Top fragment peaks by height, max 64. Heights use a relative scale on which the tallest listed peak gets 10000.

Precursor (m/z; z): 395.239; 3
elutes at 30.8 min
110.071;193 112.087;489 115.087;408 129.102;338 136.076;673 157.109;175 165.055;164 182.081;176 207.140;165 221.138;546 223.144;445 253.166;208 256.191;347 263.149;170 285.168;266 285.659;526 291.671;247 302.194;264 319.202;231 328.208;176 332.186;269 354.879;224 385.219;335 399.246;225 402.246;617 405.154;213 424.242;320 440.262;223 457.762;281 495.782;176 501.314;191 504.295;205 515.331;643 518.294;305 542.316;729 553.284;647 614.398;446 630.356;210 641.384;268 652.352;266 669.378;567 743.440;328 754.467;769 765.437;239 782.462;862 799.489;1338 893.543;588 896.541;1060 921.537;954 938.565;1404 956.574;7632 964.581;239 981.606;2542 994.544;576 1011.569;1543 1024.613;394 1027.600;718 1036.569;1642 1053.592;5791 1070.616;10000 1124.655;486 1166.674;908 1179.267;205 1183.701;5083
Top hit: RQREVLRNL, almost certain
Mods: none
Chemical formula: C49H90N20O14
Theoretical neutral mass: 1182.6945 Da
Explained intensity: 28%
Backbone bonds with an ion: 7 of 8
Precursor neutral mass: 1182.695 Da
Order taken from the database: N8-L9
Peak assignments:
1183.701 precursor
938.565 b7
921.537 b7-NH3
782.462 b6
754.467 a6
1027.600 y8
553.284 b4-NH3
515.331 y4
402.246 y3
669.378 b5
221.138 b3^2
285.659 b4^2
112.087 immonium R-NH3
614.398 y5
385.219 y3-NH3
743.440 y6
424.242 b3-NH3
518.294 b8-NH3^2
641.384 a5
285.168 b2
652.352 b5-NH3
765.437 b6-NH3

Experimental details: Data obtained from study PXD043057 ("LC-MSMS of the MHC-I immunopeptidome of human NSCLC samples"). This one is from Homo sapiens. Sample details: material: lung tumor tissue; clinical group: non-small cell lung carcinoma; extract: MHC class I immunoprecipitation (W6/32), eluted peptides. Protease: none. Instrument: orbitrap.